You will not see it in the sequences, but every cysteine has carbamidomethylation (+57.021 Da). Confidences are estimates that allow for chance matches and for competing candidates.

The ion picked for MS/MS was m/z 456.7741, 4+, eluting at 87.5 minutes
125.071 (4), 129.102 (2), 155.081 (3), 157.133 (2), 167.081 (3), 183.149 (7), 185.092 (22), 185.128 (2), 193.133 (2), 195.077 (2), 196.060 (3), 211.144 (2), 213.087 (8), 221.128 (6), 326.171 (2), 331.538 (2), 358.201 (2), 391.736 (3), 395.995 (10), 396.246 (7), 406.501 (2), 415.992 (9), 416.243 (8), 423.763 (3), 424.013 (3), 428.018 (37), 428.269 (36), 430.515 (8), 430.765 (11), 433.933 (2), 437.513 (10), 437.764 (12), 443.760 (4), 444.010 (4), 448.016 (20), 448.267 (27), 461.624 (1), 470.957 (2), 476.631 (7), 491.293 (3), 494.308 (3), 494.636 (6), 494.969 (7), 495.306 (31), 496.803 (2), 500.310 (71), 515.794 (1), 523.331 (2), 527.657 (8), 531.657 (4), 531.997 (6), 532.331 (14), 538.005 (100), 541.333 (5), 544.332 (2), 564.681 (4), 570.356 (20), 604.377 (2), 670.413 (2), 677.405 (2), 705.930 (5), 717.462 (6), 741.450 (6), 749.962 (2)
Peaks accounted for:
129.102 y1-H2O
157.133 internal LA-CO
183.149 internal PL-CO
185.092 a2
185.128 internal LA
195.077 b2-H2O
211.144 internal PL
213.087 b2
326.171 b3
331.538 b9+++
428.018 y15++++
428.269 y15++++ iso1
476.631 y12+++
491.293 y4
496.803 b9++
500.310 y13+++
538.005 y14+++
544.332 y9++
570.356 y15+++
604.377 y5
670.413 y11-NH3++
705.930 y12-NH3++
717.462 y6
741.450 y13-NH3++
749.962 y13++
Candidate: DPLAALRVRDILSRTK [0.99]
Modifications: none
Molecular formula: C79H142N26O23
Monoisotopic mass: 1823.0741 Da
Precursor error: -3.7 ppm
Share of listed intensity explained: 57%
Backbone bonds with an ion: 9 of 15
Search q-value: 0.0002
Order not fixed by the main ion series: A5-R7, V8-R9, S13-K16

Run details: The digestion used trypsin. Instrument used: Orbitrap Exploris 480. Fragmentation used: HCD.